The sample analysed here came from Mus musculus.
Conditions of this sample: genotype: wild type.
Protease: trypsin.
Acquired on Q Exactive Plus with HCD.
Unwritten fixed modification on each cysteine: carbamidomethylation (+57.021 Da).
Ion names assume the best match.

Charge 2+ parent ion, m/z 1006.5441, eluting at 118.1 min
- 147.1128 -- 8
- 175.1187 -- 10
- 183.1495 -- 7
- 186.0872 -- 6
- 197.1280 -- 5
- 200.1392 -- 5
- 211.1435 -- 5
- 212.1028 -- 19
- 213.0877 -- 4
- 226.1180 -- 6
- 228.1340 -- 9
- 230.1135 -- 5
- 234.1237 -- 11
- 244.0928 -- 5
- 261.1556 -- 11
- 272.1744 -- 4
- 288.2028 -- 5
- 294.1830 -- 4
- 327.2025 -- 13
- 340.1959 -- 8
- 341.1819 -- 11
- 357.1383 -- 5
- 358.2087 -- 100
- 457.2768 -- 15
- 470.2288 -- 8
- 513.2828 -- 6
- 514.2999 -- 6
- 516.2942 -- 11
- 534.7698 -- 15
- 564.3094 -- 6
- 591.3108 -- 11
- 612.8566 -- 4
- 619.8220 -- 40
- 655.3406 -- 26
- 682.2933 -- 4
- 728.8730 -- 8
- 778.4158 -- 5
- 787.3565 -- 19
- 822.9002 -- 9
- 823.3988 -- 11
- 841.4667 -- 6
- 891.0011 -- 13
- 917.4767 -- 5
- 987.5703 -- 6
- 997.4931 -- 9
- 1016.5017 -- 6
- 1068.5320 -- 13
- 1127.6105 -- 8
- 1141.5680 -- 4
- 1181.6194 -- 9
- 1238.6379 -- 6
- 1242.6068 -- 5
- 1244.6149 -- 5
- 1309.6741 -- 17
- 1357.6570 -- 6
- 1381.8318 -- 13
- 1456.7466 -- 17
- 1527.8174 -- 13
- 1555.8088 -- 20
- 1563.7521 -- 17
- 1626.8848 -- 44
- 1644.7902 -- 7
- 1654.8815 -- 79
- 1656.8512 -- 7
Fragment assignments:
y1 147.1128
internal PL-28 183.1495
internal VP 197.1280
internal PL 211.1435
internal PN 212.1028
y2 261.1556
y3-18 340.1959
y3-17 341.1819
y3 358.2087
y4 457.2768
b10(2+) 534.7698
b11(2+) 591.3108
b12(2+) 619.8220
b13(2+) 655.3406
b14(2+) 728.8730
b15(2+) 778.4158
b7 787.3565
b9 997.4931
b10 1068.5320
b11 1181.6194
b12 1238.6379
b13 1309.6741
b14 1456.7466
a15 1527.8174
b15 1555.8088
a16 1626.8848
b16 1654.8815
Proposed peptide: RSPESTEPLALGAFVVPNK
Probability: 99%
Modifications: none | Formula: C90H146N24O28 | Mass error: -0.1 ppm | Intensity explained: 67% | Cleavages seen: 11 of 18 | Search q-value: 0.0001 | Precursor neutral mass: 2011.074 Da